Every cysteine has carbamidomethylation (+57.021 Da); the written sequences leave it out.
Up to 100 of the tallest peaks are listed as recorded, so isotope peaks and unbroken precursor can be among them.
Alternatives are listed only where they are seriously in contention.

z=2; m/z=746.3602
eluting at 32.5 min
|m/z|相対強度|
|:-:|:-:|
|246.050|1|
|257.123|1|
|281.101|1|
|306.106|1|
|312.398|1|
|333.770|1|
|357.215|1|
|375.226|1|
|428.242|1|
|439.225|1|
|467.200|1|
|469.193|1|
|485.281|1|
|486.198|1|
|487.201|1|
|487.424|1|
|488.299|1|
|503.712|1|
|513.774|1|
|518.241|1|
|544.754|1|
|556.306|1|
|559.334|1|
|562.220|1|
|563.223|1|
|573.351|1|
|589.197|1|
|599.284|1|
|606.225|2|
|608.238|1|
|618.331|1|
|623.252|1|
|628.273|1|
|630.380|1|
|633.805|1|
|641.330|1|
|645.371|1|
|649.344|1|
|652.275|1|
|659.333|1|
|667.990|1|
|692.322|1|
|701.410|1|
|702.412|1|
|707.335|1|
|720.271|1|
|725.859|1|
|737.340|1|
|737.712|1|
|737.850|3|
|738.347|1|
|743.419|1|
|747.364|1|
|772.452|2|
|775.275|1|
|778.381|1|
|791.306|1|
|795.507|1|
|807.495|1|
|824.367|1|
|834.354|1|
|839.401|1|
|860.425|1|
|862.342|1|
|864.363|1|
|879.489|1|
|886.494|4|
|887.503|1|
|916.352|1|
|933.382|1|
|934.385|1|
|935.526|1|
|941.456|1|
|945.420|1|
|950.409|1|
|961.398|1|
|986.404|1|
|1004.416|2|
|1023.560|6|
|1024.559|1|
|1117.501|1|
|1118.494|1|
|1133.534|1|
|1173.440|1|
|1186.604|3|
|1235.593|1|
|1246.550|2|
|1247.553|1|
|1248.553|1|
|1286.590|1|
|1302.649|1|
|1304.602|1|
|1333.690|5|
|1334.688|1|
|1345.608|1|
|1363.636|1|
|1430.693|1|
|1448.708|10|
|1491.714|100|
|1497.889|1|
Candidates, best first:
1. [Carbamyl]-DFYHNAAAALEVK | 85%
2. none of these | 15%
Calculated monoisotopic mass: 1490.7154 Da
Mass error: -6.4 ppm
Explained intensity: 84%
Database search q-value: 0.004
Neutral mass: 1490.706 Da
Order not fixed by the main ion series: none
Peak identities: int(NAA) at 257.123; b2+ at 306.106; y3-H2O+ at 357.215; y3+ at 375.226; b8++ at 467.200; y4+ at 488.299; y5+ at 559.334; b4+ at 606.225; y6+ at 630.380; y7+ at 701.410; y7+ isotope at 702.412; b5+ at 720.271; prec-NH3++ at 737.850; prec-NH3++ isotope at 738.347; y8+ at 772.452; b6+ at 791.306; a7+ at 834.354; b7+ at 862.342; y9+ at 886.494; y9+ isotope at 887.503; b8-NH3+ at 916.352; b8+ at 933.382; b8+ isotope at 934.385; b9-H2O+ at 986.404; b9+ at 1004.416; y10+ at 1023.560; y10+ isotope at 1024.559; b10+ at 1117.501; y11+ at 1186.604; b11+ at 1246.550; b11+ isotope at 1247.553; b11+ 2nd isotope at 1248.553; y12+ at 1333.690; y12+ isotope at 1334.688; b12+ at 1345.608; prec+ at 1491.714

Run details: Species: Periconia digitata. Recorded for this sample: strain: Y3 (CNCM I-4278); material: mycelium. Proteins were proteolysed with trypsin. Instrument | timsTOF Pro.